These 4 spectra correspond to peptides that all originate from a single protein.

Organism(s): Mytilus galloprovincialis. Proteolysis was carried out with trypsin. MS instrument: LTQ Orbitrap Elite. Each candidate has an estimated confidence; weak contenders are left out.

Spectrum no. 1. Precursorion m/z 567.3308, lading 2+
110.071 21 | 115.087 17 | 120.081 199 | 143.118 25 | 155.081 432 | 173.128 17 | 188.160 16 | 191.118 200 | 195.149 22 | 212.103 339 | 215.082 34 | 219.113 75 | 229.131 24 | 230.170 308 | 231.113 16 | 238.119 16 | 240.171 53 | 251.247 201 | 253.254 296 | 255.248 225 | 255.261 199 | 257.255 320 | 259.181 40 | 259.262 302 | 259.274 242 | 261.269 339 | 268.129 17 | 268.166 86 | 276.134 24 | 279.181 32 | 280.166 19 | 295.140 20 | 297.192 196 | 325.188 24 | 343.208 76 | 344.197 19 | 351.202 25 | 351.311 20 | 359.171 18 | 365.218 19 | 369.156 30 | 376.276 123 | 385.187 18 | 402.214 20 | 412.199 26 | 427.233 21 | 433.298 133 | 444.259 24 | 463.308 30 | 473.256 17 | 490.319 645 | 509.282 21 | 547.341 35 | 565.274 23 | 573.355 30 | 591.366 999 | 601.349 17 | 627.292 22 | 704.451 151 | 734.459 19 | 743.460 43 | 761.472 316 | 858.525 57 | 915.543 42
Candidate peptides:
* AFGPGLTGGK(tmt)	confident
Fragment assignments: 376.276 (y1) | 433.298 (y2) | 490.319 (y3) | 591.366 (y4) | 704.451 (y5) | 761.472 (y6) | 858.525 (y7) | 915.543 (y8) | 219.113 (b2) | 276.134 (b3) | 573.355 (y4-H2O) | 743.460 (y6-H2O) | 412.199 (b5-H2O) | 191.118 (a2) | 155.081 (internal-GP) | 212.103 (internal-GPG) | 268.166 (internal-PGL) | 325.188 (internal-GPGL) | 359.171 (internal-FGPG) | 120.081 (imm F) | 230.170 (tag ion)

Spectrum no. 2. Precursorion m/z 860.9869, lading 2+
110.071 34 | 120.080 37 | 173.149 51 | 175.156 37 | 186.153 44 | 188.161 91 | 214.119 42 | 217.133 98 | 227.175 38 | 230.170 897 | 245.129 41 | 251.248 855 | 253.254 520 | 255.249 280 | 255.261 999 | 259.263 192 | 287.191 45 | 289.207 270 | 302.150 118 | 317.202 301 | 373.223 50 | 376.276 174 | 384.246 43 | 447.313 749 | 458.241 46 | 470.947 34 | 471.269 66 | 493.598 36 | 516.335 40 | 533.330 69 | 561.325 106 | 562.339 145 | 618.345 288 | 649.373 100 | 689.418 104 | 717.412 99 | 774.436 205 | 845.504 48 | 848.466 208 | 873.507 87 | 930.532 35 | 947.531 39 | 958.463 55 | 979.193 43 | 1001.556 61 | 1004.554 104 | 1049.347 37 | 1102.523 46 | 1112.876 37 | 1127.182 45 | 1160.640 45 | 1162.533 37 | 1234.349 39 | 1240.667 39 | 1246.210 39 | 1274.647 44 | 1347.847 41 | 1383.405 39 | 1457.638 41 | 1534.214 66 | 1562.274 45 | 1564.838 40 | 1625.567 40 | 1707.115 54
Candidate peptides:
* (tmt)-SPFGVGVGAASN(deam)AK(tmt)	confident
Fragment assignments: 376.276 (y1) | 447.313 (y2) | 562.339 (y3) | 649.373 (y4) | 848.466 (y7) | 947.531 (y8) | 1004.554 (y9) | 1160.640 (y11) | 317.202 (b1) | 561.325 (b3) | 618.345 (b4) | 717.412 (b5) | 774.436 (b6) | 873.507 (b7) | 930.532 (b8) | 1001.556 (b9) | 1274.647 (b12) | 289.207 (a1) | 533.330 (a3) | 689.418 (a5) | 845.504 (a7) | 214.119 (internal-GVG) | 302.150 (internal-PFG) | 458.241 (internal-PFGVG) | 120.080 (imm F) | 230.170 (tag ion)

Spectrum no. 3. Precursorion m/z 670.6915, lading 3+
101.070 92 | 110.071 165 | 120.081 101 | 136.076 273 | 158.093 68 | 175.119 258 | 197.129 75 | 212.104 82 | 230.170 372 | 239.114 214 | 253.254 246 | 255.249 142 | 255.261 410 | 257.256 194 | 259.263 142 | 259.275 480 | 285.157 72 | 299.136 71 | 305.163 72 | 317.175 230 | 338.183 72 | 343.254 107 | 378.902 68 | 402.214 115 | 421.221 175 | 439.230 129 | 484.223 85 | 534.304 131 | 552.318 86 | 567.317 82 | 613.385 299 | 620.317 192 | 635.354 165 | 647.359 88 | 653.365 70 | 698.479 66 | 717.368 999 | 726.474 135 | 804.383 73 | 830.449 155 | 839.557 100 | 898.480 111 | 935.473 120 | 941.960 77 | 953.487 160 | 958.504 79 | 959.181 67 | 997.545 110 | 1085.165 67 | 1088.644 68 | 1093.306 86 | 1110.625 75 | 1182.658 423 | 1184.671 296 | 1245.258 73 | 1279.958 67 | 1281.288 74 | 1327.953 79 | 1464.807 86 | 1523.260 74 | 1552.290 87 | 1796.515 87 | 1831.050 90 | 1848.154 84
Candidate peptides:
* HTVTITWGGVQIPNSPFR	confident
Fragment assignments: 175.119 (y1) | 620.317 (y5) | 717.368 (y6) | 830.449 (y7) | 958.504 (y8) | 239.114 (b2) | 338.183 (b3) | 439.230 (b4) | 552.318 (b5) | 653.365 (b6) | 953.487 (b9) | 647.359 (b12²⁺) | 158.093 (y1-NH3) | 305.163 (y2-NH3) | 402.214 (y3-NH3) | 421.221 (b4-H2O) | 534.304 (b5-H2O) | 635.354 (b6-H2O) | 935.473 (b9-H2O) | 285.157 (internal-GVQ) | 299.136 (internal-PNS) | 101.070 (imm Q) | 110.071 (imm H) | 120.081 (imm F)

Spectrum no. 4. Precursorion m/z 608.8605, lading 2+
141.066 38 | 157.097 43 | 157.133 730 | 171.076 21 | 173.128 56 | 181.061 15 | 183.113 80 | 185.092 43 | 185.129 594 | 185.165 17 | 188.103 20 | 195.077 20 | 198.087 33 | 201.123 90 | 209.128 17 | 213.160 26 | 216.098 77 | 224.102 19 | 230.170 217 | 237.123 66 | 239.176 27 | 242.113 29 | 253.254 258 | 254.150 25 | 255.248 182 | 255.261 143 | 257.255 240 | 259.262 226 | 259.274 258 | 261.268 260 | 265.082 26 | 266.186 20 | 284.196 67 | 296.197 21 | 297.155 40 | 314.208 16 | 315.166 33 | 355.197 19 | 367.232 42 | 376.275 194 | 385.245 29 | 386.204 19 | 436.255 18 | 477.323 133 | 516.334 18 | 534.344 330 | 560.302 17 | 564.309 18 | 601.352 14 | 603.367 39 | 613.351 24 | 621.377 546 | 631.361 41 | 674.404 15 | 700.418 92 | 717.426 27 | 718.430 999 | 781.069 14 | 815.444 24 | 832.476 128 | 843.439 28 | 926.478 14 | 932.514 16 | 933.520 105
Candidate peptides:
* AIVTNPSGTK(tmt)	confident
Fragment assignments: 376.275 (y1) | 477.323 (y2) | 534.344 (y3) | 621.377 (y4) | 718.430 (y5) | 832.476 (y6) | 933.520 (y7) | 185.129 (b2) | 284.196 (b3) | 385.245 (b4) | 516.334 (y3-H2O) | 603.367 (y4-H2O) | 700.418 (y5-H2O) | 815.444 (y6-NH3) | 266.186 (b3-H2O) | 367.232 (b4-H2O) | 157.133 (a2) | 157.097 (internal-PS-CO) | 173.128 (internal-VT-CO) | 183.113 (internal-VT-H2O) | 185.092 (internal-PS) | 185.165 (internal-IV-CO) | 188.103 (internal-TN-CO) | 198.087 (internal-TN-H2O) | 201.123 (internal-VT) | 213.160 (internal-IV) | 216.098 (internal-TN) | 224.102 (internal-PSG-H2O) | 242.113 (internal-PSG) | 296.197 (internal-IVT-H2O) | 297.155 (internal-VTN-H2O) | 314.208 (internal-IVT) | 315.166 (internal-VTN) | 230.170 (tag ion)

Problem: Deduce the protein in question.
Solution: Calponin-homology (CH) domain-containing protein (MGAL_10B092334B, A0A8B6CEG0).